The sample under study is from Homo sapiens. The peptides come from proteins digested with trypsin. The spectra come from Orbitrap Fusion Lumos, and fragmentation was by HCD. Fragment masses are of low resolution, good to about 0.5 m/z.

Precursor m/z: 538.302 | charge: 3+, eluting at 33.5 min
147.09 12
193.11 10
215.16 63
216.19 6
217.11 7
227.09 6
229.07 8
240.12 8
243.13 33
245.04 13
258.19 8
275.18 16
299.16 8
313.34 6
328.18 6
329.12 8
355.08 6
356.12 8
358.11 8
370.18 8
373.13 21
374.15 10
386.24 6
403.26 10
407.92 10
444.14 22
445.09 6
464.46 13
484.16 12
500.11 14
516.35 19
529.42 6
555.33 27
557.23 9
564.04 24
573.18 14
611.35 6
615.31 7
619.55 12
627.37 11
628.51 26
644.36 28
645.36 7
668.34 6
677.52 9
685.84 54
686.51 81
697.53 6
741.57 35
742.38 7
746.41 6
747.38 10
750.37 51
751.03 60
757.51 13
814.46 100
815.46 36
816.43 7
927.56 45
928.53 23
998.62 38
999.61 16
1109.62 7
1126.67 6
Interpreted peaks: y1 (147.09); a2 (215.16); b2 (243.13); y2-17 (258.19); y2 (275.18); b3 (358.11); y3-17 (386.24); y3 (403.26); y7(2+) (407.92); y8(2+) (464.46); y9(2+) (500.11); y4 (516.35); y10(2+) (564.04); b5 (615.31); y11-18(2+) (619.55); y5-17 (627.37); y11(2+) (628.51); y5 (644.36); y5 isotope (645.36); b6-18 (668.34); y12(2+) (685.84); y13-18(2+) (741.57); y13(2+) (750.37); y6 (757.51); y7 (814.46); y7 isotope (815.46); y8 (927.56); y8 isotope (928.53); y9 (998.62); y9 isotope (999.61); y10-17 (1109.62); y10 (1126.67)
Proposed sequence: IEDEQALGIQLQKK
Certainty: 0.99
Modified residues: none; Cleavages seen: 13 of 13; Organism: Homo sapiens; Neutral mass: 1611.884 Da; Order taken from the database: none